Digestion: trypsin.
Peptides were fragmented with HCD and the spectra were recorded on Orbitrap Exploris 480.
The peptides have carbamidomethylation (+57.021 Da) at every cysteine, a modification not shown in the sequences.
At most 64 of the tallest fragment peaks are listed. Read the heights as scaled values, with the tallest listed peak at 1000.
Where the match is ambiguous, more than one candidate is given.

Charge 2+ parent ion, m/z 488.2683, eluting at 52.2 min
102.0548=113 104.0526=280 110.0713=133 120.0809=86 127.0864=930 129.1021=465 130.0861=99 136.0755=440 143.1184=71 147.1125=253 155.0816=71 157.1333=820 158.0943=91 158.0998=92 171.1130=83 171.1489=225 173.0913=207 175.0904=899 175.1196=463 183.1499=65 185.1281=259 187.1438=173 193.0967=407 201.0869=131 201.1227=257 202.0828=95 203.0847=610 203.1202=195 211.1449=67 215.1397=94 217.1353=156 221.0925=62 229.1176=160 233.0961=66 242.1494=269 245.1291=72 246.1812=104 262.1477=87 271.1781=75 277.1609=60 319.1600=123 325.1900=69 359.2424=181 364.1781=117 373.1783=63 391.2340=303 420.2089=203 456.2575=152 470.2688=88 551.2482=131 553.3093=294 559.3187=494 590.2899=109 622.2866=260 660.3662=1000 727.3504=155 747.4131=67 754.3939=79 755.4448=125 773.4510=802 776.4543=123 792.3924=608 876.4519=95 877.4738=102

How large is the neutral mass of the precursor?
974.522 Da = 2 × (m/z − 1.00728).

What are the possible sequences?
AMLTAEAIR
Confidence in the match: confident
Next best: n/a

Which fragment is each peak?
ion	m/z
y1 +R	175.1196
y3 +AI	359.2424
y5 +AE	559.3187
y6 +T	660.3662
y7 +L	773.4510
b2 +AM	203.0847
y1-NH3	158.0943
y2-NH3	271.1781
y4-H2O	470.2688
y7-H2O	755.4448
a2	175.0904
immonium E	102.0548
immonium M	104.0526

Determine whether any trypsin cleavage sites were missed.
No.